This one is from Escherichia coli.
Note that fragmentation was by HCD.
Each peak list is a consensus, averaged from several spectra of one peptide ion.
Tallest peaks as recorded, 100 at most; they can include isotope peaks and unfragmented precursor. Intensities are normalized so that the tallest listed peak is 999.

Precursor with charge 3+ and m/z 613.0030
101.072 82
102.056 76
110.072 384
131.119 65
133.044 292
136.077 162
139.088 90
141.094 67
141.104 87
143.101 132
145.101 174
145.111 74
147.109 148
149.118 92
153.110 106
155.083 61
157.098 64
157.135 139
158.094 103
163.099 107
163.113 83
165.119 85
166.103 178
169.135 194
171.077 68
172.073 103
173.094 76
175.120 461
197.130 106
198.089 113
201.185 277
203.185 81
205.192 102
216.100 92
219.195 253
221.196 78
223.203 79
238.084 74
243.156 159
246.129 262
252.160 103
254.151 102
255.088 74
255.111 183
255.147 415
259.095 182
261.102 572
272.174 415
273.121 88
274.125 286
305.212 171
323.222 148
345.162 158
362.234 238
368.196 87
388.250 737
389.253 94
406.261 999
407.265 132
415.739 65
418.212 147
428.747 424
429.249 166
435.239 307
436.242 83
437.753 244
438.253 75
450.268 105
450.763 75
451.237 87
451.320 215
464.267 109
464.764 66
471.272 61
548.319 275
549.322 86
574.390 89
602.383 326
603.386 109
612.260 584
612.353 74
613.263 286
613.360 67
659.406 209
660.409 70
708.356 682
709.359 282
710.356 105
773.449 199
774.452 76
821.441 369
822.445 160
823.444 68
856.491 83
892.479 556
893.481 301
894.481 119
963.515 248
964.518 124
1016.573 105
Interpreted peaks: [(175.120, "y1"), (272.174, "y2"), (435.239, "y3"), (548.319, "y4"), (708.356, "y5"), (821.441, "y6"), (892.479, "y7"), (963.515, "y8"), (406.261, "b1"), (602.383, "b3"), (659.406, "b4"), (773.449, "b5"), (1016.573, "b8"), (158.094, "y1-NH3"), (255.147, "y2-NH3"), (418.212, "y3-NH3"), (856.491, "b6-H2O"), (574.390, "a3"), (254.151, "int(PVG)"), (255.111, "int(GNT-H2O)"), (273.121, "int(GNT)"), (345.162, "int(AIC(+57.02))"), (368.196, "int(PVGN)"), (133.044, "Imm-C(cam)"), (136.077, "Imm-Y"), (305.212, "cleaved tag"), (407.265, "b1 iso1"), (436.242, "y3 iso1"), (549.322, "y4 iso1"), (603.386, "b3 iso1"), (660.409, "b4 iso1"), (709.359, "y5 iso1"), (710.356, "y5 iso2"), (774.452, "b5 iso1"), (822.445, "y6 iso1"), (823.444, "y6 iso2"), (893.481, "y7 iso1"), (894.481, "y7 iso2"), (964.518, "y8 iso1")]
Ranked matches:
  (+304.21)-TPVGNTAAIC(+57.02)IYPR (prob. 0.99)
Chemical formula: C74[13C]7H133N22[15N]O23S
Calculated mass: 1835.9871 Da
Intensity explained: 48%
Protein match: Deoxyribose-phosphate aldolase (deoC, P0A6L0)
Position in protein: 38-51
Protein's organism: Escherichia coli
Residues whose order the peaks leave open: P2-V3